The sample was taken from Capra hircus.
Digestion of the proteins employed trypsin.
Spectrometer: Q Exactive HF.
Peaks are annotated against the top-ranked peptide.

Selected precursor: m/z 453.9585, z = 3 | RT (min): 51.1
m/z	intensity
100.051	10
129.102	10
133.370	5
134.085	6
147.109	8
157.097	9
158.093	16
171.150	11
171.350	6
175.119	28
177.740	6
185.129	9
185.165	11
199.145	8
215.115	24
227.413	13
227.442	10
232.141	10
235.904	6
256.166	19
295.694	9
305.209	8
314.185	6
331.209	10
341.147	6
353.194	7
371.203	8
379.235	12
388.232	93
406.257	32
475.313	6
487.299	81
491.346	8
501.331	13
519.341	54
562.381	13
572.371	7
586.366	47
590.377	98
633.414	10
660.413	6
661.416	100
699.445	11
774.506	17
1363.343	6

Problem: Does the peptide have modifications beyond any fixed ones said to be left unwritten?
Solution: Yes, it has an iTRAQ 8-plex tag on the N-terminus.

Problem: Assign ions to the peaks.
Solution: 175.119 (y_1+ +R) | 232.141 (y_2+ +G) | 331.209 (y_3+ +V) | 388.232 (y_4+ +G) | 487.299 (y_5+ +V) | 586.366 (y_6+ +V) | 699.445 (y_7+ +I) | 406.257 (b_1+ +[+304.2054]-T) | 519.341 (b_2+ +L) | 590.377 (b_3+ +A) | 661.416 (b_4+ +A) | 774.506 (b_5+ +I) | 158.093 (y_1-NH3+) | 215.115 (y_2-NH3+) | 314.185 (y_3-NH3+) | 371.203 (y_4-NH3+) | 501.331 (b_2-H2O+) | 572.371 (b_3-H2O+) | 491.346 (a_2+) | 562.381 (a_3+) | 129.102 (internal VG-CO) | 157.097 (internal VG) | 171.150 (internal VV-CO) | 185.129 (internal LA) | 199.145 (internal VV) | 256.166 (internal LAA)

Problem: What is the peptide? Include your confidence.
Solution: [+304.2054]-TLAAIVVGVGR, very strong, 99%

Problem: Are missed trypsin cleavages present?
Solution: There are none.